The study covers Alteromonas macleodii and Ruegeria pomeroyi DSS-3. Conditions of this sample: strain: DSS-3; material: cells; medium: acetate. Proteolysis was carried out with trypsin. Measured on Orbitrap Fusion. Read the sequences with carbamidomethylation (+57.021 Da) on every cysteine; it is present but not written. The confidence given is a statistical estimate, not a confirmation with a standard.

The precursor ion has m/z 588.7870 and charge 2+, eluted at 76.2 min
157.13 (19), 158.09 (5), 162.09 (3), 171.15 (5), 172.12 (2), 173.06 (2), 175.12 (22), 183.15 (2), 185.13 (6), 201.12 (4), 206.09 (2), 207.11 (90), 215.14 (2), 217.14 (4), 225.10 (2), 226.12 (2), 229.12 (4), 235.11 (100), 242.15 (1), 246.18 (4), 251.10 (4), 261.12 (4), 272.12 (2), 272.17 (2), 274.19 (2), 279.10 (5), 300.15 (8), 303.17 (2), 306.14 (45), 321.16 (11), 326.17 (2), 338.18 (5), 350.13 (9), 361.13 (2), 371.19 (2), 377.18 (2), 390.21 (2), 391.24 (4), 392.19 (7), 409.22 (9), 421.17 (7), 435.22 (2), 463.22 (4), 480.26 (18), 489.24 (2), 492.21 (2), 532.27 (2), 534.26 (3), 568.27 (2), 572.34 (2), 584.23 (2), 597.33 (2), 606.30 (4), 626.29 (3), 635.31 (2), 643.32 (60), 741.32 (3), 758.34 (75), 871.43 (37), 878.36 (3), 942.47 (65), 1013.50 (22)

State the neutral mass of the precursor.
Multiplying (m/z − 1.00728) by 2 gives a neutral mass of 1175.559 Da.

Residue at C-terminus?
Arginine, written R.

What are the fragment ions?
175.12 [y1 +R], 338.18 [y2 +Y], 409.22 [y3 +A], 480.26 [y4 +A], 643.32 [y5 +Y], 758.34 [y6 +D], 871.43 [y7 +I], 942.47 [y8 +A], 1013.50 [y9 +A], 235.11 [b2 +YA], 306.14 [b3 +A], 534.26 [b5 +ID], 158.09 [y1-NH3], 321.16 [y2-NH3], 392.19 [y3-NH3], 463.22 [y4-NH3], 626.29 [y5-NH3], 741.32 [y6-NH3], 207.11 [a2], 157.13 [int AI-CO], 185.13 [int AI], 201.12 [int ID-CO], 229.12 [int ID], 251.10 [int DY-CO], 279.10 [int DY], 300.15 [int AID], 350.13 [int DYA], 371.19 [int AAID], 421.17 [int DYAA]

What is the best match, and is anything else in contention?
1. YAAIDYAAYR, probability 99%

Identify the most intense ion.
m/z 235.11: b2, the first 2 residues (YA), charge 1+.

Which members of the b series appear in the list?
b2, b3 and b5.